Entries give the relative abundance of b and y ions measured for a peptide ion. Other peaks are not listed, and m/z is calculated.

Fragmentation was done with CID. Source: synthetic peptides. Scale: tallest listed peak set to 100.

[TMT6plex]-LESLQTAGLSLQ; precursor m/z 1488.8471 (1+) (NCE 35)
472.297 7 b2
559.329 10 b3
672.413 15 b4
689.383 5 y7
800.472 39 b5
901.519 31 b6
972.556 45 b7
1029.578 62 b8
1142.662 100 b9
1229.694 54 b10
1342.778 24 b11

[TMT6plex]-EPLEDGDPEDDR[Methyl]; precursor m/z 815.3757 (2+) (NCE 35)
304.162 24 y2
359.213 23 b1
419.188 5 y3
456.266 2 b2
569.350 3 b3
636.273 2 y11^2+
645.284 100 y5
698.392 8 b4
760.311 2 y6
932.359 3 y8
985.468 67 b7
1061.402 1 y9
1211.563 1 b9
1271.539 5 y11
1326.590 6 b10
1441.617 1 b11

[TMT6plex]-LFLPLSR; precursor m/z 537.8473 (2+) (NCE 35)
175.119 16 y1
262.151 2 y2
343.254 38 b1
375.235 1 y3
472.288 29 y4
490.323 35 b2
585.372 19 y5
603.407 100 b3
700.460 4 b4
732.440 75 y6
813.544 41 b5
900.576 31 b6